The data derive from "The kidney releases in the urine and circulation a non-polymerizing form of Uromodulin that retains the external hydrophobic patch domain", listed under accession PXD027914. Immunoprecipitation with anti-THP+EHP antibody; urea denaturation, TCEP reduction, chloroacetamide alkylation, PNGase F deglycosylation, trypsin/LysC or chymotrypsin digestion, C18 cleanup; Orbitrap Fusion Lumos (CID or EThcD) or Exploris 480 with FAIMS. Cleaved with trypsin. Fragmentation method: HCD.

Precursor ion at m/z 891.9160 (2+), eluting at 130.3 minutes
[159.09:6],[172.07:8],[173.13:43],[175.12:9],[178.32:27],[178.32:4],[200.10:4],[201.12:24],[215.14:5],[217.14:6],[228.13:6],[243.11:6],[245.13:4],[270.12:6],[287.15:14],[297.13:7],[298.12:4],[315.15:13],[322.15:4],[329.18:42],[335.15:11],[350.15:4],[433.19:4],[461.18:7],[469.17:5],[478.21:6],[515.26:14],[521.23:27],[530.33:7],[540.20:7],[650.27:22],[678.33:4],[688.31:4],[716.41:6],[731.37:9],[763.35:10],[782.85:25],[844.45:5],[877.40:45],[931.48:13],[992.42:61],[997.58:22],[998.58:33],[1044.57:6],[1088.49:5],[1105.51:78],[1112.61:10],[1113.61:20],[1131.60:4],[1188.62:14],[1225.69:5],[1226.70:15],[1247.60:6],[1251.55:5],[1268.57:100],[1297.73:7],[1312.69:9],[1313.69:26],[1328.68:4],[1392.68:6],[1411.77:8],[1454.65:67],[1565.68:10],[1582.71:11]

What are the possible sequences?
TVQWYLDNLEWC[Carbamidomethyl]R
P(correct): 99%
Other candidates: none

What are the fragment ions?
159.09  imm W
173.13  a2
175.12  y1
201.12  b2
228.13  internal VQ
287.15  internal QW-28
315.15  internal QW
322.15  internal WY-28
329.18  b3
335.15  y2
350.15  internal WY
478.21  internal QWY
515.26  b4
521.23  y3
650.27  y4
678.33  b5
763.35  y5
782.85  y11-18^2
877.40  y6
992.42  y7
1088.49  y8-17
1105.51  y8
1251.55  y9-17
1268.57  y9
1454.65  y10
1565.68  y11-17
1582.71  y11
Probably co-isolated: MLFGM[Oxidation]GSLSLGELAGER (2+), giving b2 245.13, y7 731.37, y8 844.45, y9 931.48, y10 1044.57, y11 1131.60, y12 1188.62, y14 1392.68